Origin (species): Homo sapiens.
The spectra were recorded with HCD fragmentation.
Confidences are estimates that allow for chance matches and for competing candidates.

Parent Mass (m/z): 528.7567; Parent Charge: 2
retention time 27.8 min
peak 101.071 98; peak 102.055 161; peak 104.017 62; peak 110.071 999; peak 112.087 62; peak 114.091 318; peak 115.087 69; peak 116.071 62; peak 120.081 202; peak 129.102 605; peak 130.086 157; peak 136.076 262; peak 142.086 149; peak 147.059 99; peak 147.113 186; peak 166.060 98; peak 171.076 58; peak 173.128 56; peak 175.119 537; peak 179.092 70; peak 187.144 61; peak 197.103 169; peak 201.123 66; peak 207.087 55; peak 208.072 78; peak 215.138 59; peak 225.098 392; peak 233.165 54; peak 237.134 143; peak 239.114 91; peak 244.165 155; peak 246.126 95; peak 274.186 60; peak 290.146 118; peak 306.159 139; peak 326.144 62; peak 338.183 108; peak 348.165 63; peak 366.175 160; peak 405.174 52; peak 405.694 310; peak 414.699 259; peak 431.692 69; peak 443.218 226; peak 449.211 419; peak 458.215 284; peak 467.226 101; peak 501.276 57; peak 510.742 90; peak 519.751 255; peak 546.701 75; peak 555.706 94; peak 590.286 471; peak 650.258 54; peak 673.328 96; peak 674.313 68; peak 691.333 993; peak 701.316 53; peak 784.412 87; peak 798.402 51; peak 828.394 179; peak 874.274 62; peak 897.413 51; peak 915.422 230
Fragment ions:
175.119 y1 +R
306.159 y2 +M
443.218 y3 +H
590.286 y4 +F
691.333 y5 +T
828.394 y6 +H
414.699 y6 2+
915.422 y7 +S
458.215 y7 2+
142.086 b1 +(ac)-V
366.175 b3 +SH
467.226 b4 +T
673.328 y5-H2O
674.313 y5-NH3
405.694 y6-H2O 2+
897.413 y7-H2O
348.165 b3-H2O
449.211 b4-H2O
114.091 a1
201.123 a2
338.183 a3
519.751 precursor-H2O 2+
197.103 internal-SH-CO
207.087 internal-SH-H2O
225.098 internal-SH
239.114 internal-HT
326.144 internal-SHT
110.071 H immonium
112.087 R-NH3 immonium
120.081 F immonium
Likeliest peptide: (ac)-VSHTFHMR (confidence 99%)
Formula: C46H69N15O12S; Precursor mass error: +1.7 ppm; Intensity explained: 68%; Organism: Homo sapiens; Neutral mass: 1055.499 Da; Order not fixed by the main ion series: none